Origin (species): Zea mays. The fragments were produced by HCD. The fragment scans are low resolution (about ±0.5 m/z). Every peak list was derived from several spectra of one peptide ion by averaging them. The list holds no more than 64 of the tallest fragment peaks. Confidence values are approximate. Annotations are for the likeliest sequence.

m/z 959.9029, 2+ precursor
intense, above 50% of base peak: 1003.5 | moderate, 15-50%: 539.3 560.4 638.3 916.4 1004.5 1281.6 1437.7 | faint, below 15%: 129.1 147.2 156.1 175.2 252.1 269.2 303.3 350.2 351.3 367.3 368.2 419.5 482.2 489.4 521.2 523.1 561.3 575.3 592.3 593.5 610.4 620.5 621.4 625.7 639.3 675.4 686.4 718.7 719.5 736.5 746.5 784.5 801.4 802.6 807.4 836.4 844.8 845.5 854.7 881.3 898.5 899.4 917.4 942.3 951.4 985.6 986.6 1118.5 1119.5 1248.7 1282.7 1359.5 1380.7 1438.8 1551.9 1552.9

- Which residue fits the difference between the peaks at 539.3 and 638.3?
  The distance between the peaks is 99.0, which fits the residue mass of valine (V), 99.1.

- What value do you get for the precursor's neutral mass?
  From (m/z − 1.00728) × 2 we get 1917.791 Da.

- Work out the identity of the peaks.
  {"175.2": "y1", "303.3": "y2", "350.2": "b3-H2O", "351.3": "b3-H2O M+1", "368.2": "b3", "482.2": "b4", "489.4": "y4", "521.2": "b5-H2O", "539.3": "b5", "560.4": "y5", "561.3": "y5 M+1", "610.4": "a6", "621.4": "b6-NH3", "638.3": "b6", "639.3": "b6 M+1", "675.4": "y6", "746.5": "y7", "784.5": "b7-NH3", "801.4": "b7", "802.6": "b7 M+1", "898.5": "b8-H2O", "899.4": "b8-NH3", "916.4": "b8", "917.4": "b8 M+1", "986.6": "y9-NH3", "1003.5": "y9", "1004.5": "y9 M+1", "1118.5": "y10", "1119.5": "y10 M+1", "1281.6": "y11", "1282.7": "y11 M+1", "1359.5": "b12", "1380.7": "y12", "1437.7": "y13", "1438.8": "y13 M+1", "1551.9": "y14", "1552.9": "y14 M+1"}

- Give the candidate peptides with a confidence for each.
  DDHNGVYDPC[+57.0215]ADASVQR
Estimated probability: 99%
Not ruled out: none close

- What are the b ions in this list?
  b3, b4, b5, b6, b7, b8 and b12.